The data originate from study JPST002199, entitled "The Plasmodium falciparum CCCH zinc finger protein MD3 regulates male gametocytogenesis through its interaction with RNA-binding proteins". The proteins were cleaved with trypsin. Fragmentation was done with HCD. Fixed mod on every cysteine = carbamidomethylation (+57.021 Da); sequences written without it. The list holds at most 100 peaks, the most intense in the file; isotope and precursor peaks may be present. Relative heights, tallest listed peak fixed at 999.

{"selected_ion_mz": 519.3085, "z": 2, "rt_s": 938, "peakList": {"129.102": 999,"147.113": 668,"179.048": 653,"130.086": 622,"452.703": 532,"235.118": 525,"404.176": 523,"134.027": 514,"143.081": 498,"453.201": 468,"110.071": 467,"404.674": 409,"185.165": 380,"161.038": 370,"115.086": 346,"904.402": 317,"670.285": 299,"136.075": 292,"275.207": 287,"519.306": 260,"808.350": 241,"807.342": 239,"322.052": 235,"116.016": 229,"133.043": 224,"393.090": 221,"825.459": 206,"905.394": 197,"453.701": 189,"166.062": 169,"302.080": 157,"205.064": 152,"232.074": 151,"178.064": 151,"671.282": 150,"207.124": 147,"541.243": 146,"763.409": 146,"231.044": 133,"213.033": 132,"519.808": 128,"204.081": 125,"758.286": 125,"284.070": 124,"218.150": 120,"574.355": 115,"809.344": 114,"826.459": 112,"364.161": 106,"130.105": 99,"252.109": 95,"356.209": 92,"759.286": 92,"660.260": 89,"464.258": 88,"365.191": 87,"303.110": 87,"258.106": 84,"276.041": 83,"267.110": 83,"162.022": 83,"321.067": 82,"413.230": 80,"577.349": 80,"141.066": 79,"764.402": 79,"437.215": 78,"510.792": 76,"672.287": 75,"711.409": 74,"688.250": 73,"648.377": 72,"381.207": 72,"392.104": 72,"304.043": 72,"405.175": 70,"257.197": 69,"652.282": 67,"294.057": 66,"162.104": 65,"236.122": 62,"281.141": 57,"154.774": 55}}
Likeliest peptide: VINHLADKK (confidence 99%)
Modifications: none; Molecular formula: C46H80N14O13; Monoisotopic mass: 1036.6029 Da; Residues whose order the peaks leave open: V1-I2
Annotated peaks: 110.071 imm H, 129.102 y1-H2O, 130.086 y1-NH3, 130.105 y1-H2O isotope, 147.113 y1, 185.165 a2, 257.197 y2-H2O, 275.207 y2, 356.209 y6++, 365.191 int. INH, 413.230 y7++, 437.215 int. HLAD, 464.258 b4, 510.792 precursor-NH3++, 519.306 precursor++, 519.808 precursor++ isotope, 574.355 y5, 577.349 b5, 648.377 b6, 711.409 y6, 763.409 b7, 825.459 y7, 826.459 y7 isotope